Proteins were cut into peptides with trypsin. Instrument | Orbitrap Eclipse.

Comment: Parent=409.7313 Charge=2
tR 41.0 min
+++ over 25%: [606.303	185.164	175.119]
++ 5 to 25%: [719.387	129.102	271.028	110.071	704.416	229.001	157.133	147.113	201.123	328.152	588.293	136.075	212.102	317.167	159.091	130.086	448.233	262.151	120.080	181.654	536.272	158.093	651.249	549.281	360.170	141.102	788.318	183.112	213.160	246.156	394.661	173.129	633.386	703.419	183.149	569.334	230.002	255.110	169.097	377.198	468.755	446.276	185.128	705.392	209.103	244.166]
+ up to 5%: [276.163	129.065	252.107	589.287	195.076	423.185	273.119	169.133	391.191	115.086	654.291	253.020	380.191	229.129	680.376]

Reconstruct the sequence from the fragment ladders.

The precursor m/z of 409.7313 at charge 2+ translates to a neutral mass of 817.448 Da.

y series, reading in from the C-terminus, initial value water plus a proton (19.018):
y1 175.119: +156.101 = R
y2 246.156: +71.037 = A
y3 377.198: +131.042 = M
y4 448.233: +71.035 = A
y5 549.281: +101.048 = T
y6 606.303: +57.022 = G
y7 719.387: +113.084 = L/I
From the last y ion up to MH+: 99.07 = V

matched_peptide = VLGTAMAR; calculated_mass = 817.448 Da. The steps do not tell L from I, so the letters chosen there are not shown by the ladders.

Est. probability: 0.99
Explained peaks: y1+ 175.119 | y2+ 246.156 | y3+ 377.198 | y4+ 448.233 | y5+ 549.281 | y6+ 606.303 | y7+ 719.387 | b2+ 213.160 | y1-NH3+ 158.093 | y2-NH3+ 229.129 | y3-NH3+ 360.170 | y6-H2O+ 588.293 | a2+ 185.164